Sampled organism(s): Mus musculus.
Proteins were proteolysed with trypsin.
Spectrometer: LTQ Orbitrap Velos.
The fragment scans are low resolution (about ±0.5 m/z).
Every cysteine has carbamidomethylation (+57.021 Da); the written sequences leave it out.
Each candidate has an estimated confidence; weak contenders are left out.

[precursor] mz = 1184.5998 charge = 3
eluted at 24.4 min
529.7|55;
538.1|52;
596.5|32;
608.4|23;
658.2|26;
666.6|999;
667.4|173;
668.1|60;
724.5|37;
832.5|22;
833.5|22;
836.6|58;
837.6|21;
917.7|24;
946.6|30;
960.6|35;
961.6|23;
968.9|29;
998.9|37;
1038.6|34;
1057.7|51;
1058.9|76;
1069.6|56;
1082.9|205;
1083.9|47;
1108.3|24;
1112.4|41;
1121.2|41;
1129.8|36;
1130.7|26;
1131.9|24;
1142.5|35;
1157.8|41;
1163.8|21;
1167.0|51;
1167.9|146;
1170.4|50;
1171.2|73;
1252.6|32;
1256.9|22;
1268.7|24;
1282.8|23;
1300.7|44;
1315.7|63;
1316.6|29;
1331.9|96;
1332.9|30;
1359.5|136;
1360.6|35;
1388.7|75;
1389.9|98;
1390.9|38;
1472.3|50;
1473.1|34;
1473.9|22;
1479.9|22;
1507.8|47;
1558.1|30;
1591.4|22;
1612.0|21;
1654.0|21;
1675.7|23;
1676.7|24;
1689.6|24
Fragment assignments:
* 1082.9 = y21 2+
* 1331.9 = y11
* 1388.7 = b14
* 724.5 = y6
* 960.6 = y8-NH3
* 596.5 = y5
* 1332.9 = y11 13C
* 1689.6 = b34 2+
* 961.6 = y8-NH3 13C
* 1591.4 = b32 2+
Assignment: (ac)-ATPARAPESPPAAEPAPAVGPAGDPCPPRQPQPVR
Posterior probability: 0.90
Modifications: acetylation on the N-terminus
Elemental formula: C154H243N47O48S
Calculated monoisotopic mass: 3550.7739 Da
Intensity explained: 15%
Bond coverage: 6 of 34
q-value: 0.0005
Species: Mus musculus
Measured neutral mass: 3550.778 Da
Order not shown by the fragments: A1-E14, P15-D24, P25-R29, P31-Q32, P33-V34